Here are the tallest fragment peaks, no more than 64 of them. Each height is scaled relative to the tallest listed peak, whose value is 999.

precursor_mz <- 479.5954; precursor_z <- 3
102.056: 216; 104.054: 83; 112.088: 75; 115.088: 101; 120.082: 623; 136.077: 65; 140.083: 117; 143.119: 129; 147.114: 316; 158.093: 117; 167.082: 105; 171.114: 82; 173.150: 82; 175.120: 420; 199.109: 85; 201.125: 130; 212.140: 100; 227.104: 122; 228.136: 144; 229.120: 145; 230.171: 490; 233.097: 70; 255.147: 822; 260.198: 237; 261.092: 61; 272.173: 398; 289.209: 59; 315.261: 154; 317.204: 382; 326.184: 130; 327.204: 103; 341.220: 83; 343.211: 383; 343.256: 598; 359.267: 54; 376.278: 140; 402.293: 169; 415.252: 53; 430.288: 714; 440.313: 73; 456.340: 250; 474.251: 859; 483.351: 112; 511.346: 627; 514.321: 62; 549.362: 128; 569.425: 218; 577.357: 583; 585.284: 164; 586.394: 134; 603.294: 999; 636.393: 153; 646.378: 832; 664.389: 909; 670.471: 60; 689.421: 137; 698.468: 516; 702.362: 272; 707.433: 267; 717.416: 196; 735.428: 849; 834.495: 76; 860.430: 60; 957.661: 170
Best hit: [+229.1629]-SLFSAVEMAPR
Posterior probability: 99%
Error: -3.7 ppm
Matched intensity: 71%
Cleavages seen: 10 of 10
Organism: Cupriavidus necator
Measured neutral mass: 1435.764 Da
Stretches of unproven order: none
Peak identities:
102.056: 216 immonium E; 104.054: 83 immonium M; 112.088: 75 immonium R-NH3; 115.088: 101 ?; 120.082: 623 immonium F; 136.077: 65 ?; 140.083: 117 ?; 143.119: 129 internal-AV-CO; 147.114: 316 ?; 158.093: 117 y1-NH3; 167.082: 105 ?; 171.114: 82 internal-AV; 173.150: 82 ?; 175.120: 420 y1; 199.109: 85 ?; 201.125: 130 internal-VE-CO; 212.140: 100 ?; 227.104: 122 ?; 228.136: 144 ?; 229.120: 145 internal-VE; 230.171: 490 whole tag; 233.097: 70 internal-EM-CO; 255.147: 822 y2-NH3; 260.198: 237 ?; 261.092: 61 internal-EM; 272.173: 398 y2; 289.209: 59 a1; 315.261: 154 ?; 317.204: 382 b1; 326.184: 130 y3-NH3; 327.204: 103 ?; 341.220: 83 ?; 343.211: 383 y3; 343.256: 598 ?; 359.267: 54 ?; 376.278: 140 ?; 402.293: 169 a2; 415.252: 53 ?; 430.288: 714 b2; 440.313: 73 ?; 456.340: 250 ?; 474.251: 859 y4; 483.351: 112 ?; 511.346: 627 ?; 514.321: 62 ?; 549.362: 128 a3; 569.425: 218 ?; 577.357: 583 b3; 585.284: 164 y5-H2O; 586.394: 134 ?; 603.294: 999 y5; 636.393: 153 a4; 646.378: 832 b4-H2O; 664.389: 909 b4; 670.471: 60 ?; 689.421: 137 ?; 698.468: 516 ?; 702.362: 272 y6; 707.433: 267 a5; 717.416: 196 b5-H2O; 735.428: 849 b5; 834.495: 76 b6; 860.430: 60 y8; 957.661: 170 ?

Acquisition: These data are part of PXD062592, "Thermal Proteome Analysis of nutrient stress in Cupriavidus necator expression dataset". The analysed material came from Cupriavidus necator H16. Sample conditions: strain: H16; material: cells. The peptides result from digestion with trypsin. Instrument for these spectra: Q Exactive. Peaks come from MaxQuant's processed lists, in which most multiply charged fragments are given as 1+.